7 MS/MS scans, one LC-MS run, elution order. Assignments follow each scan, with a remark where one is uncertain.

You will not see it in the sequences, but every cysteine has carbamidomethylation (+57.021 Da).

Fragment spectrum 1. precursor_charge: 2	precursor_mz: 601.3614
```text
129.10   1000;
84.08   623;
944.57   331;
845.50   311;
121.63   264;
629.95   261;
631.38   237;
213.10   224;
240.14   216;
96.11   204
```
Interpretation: KEVTLLQDKK
Posterior probability: 90%
Calculated mass: 1200.7078 Da
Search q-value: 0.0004
Precursor neutral mass: 1200.708 Da
Matched peaks:
ion	m/z
immonium K-17	84.08
y1-18	129.10
b2-18	240.14
y5	631.38
y7	845.50
y8	944.57

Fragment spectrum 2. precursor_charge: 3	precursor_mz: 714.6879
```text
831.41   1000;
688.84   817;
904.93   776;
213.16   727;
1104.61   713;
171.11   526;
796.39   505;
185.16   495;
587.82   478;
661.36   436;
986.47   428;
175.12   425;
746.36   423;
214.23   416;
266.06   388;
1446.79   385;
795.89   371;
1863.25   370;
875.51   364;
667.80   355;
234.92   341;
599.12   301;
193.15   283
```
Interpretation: VAYFAVDSDSTDDRVVLNR
Posterior probability: 90%
Calculated mass: 2141.0389 Da
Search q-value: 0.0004
Precursor neutral mass: 2141.042 Da
Matched peaks:
ion	m/z
b2	171.11
y1	175.12
VL-28 internal	185.16
VL internal	213.16
y10^2	587.82
y12^2	688.84
y13^2	746.36
y14^2	795.89
y14^2+i	796.39
y15^2	831.41
y16^2	904.93
y17^2	986.47

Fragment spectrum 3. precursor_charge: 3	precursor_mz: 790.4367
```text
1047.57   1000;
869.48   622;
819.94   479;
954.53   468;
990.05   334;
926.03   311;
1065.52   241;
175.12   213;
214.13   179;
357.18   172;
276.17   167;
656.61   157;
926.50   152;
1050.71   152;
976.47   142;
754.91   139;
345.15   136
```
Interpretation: FKDAGLVLQNPTLEGVNELRR
Posterior probability: 90%
Calculated mass: 2368.2863 Da
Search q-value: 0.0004
Precursor neutral mass: 2368.288 Da
Matched peaks:
ion	m/z
y1	175.12
b2	276.17
NEL internal	357.18
b14-18^2	754.91
y14^2	819.94
y15^2	869.48
y16^2	926.03
y17^2	954.53
y18^2	990.05
y19^2	1047.57

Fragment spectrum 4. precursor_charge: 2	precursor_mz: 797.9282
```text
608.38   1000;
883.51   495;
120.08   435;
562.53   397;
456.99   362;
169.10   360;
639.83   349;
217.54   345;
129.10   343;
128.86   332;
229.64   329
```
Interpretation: APTEELAFQPGPLPK
Posterior probability: 60%
Precursor neutral mass: 1593.842 Da
Matched peaks:
ion	m/z
immonium F	120.08
y1-18	129.10
b2	169.10
y6	608.38
y8	883.51

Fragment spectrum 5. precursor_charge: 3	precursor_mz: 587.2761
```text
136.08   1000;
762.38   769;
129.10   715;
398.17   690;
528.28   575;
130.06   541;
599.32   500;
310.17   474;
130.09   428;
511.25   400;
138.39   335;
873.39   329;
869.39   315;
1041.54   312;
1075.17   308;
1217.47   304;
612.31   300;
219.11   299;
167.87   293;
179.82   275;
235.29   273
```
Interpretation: NPADITQEEYAAFYK
Posterior probability: 99%
Calculated mass: 1758.8101 Da
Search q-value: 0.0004
Precursor neutral mass: 1758.806 Da
Matched peaks:
ion	m/z
y1-18	129.10
y1-17	130.09
immonium Y	136.08
AF internal	219.11
y2	310.17
b4	398.17
b5	511.25
y4	528.28
y5	599.32
y6	762.38
b8	869.39

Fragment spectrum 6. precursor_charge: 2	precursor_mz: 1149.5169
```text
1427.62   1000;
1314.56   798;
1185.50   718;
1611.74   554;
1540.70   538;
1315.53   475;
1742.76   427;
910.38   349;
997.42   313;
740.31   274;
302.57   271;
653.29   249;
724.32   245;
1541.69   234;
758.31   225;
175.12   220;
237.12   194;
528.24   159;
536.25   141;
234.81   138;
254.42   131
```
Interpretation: TYAGYMAILESTSGEAGYEER
Posterior probability: 99%
Calculated mass: 2297.0158 Da
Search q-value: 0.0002
Precursor neutral mass: 2297.019 Da
Matched peaks:
ion	m/z
y1	175.12
a2	237.12
y5	653.29
y6	724.32
b7-18	740.31
b7	758.31
y8	910.38
y9	997.42
y11	1185.50
y13	1427.62
y14	1540.70
y15	1611.74

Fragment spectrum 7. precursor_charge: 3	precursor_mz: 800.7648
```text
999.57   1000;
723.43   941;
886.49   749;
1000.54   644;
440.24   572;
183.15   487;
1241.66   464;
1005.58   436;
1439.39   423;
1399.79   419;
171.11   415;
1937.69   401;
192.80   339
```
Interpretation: VASDLSVIESSAELLYGLIHQR
Posterior probability: 90%
Calculated mass: 2399.2696 Da
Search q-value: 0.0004
Precursor neutral mass: 2399.273 Da
Matched peaks:
ion	m/z
b2	171.11
y3	440.24
y6	723.43
y7	886.49
y8	999.57
y12	1399.79

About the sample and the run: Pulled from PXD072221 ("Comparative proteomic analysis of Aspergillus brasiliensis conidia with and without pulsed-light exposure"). The sample analysed here came from Aspergillus brasiliensis CBS 101740. Proteins briefly migrated in SDS-PAGE, excised as a single band, cysteines alkylated, trypsin digested; label-free LC-MS/MS on a Q Exactive HF. Recorded for this sample: strain: CBS 101740; material: conidia; treatment: pulsed light; dose: 1.24 J/cm2. Protease used: trypsin. Which instrument? Q Exactive HF.